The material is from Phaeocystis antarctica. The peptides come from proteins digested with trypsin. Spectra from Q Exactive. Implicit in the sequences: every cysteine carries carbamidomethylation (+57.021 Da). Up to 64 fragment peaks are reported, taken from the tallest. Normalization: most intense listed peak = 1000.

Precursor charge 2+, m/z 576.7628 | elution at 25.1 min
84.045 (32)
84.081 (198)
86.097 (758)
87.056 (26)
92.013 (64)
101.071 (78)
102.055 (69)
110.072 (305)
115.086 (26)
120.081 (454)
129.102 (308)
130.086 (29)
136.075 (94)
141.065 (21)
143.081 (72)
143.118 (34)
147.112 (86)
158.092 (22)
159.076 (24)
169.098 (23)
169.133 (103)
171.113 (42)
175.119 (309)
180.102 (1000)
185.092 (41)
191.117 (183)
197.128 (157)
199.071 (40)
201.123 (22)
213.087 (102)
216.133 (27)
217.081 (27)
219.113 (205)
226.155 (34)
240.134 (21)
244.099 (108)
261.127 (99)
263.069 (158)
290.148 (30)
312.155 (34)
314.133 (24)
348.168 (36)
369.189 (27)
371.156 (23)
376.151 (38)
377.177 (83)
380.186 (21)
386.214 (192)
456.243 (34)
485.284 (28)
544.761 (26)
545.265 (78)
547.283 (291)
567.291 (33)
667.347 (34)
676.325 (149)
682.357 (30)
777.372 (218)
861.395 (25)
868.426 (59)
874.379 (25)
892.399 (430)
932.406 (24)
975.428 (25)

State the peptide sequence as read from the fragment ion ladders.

The precursor at m/z 576.7628, charge 2+, has a neutral mass of 1151.511 Da.

y series | from C-terminus | start H2O + H+ (19.018):
y1 175.119: +156.101 = R
y2 290.148: +115.029 = D
y3 377.177: +87.029 = S
y5 547.283: +170.106 = a gap that could be A + V, or G + L/I
y6 676.325: +129.042 = E
y7 777.372: +101.047 = T
y8 892.399: +115.027 = D
Subtract the last y ion from the whole peptide (MH+): 260.12 = a gap that could be L/I + M(+15.99), or P + Y

Reading from the N-terminal end, the b series starts at a proton (1.007):
b2 261.127: +260.120 = a gap that could be L/I + M(+15.99), or P + Y
b3 376.151: +115.024 = D

Combined: <260.120>DTE<170.106>SDR. These steps give only the mass of each gap.

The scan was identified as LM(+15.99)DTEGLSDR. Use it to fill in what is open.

LM(+15.99) accounts for the 260.120 gap (calc. 260.119).
GL accounts for the 170.106 gap (calc. 170.106).
Calculated mass 1151.513 Da; observed 1151.511 Da.

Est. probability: 0.99
Fragment matches: {"y1": 175.119, "y2": 290.148, "y3": 377.177, "y5": 547.283, "y6": 676.325, "y7": 777.372, "y8": 892.399, "b2": 261.127, "b3": 376.151, "y1-NH3": 158.092, "y7-H2O^2": 380.186, "b2-CH4SO": 197.128, "b3-CH4SO": 312.155, "prec-CH4SO^2": 544.761, "imm E-H2O": 84.045, "imm L/I": 86.097, "imm E": 102.055}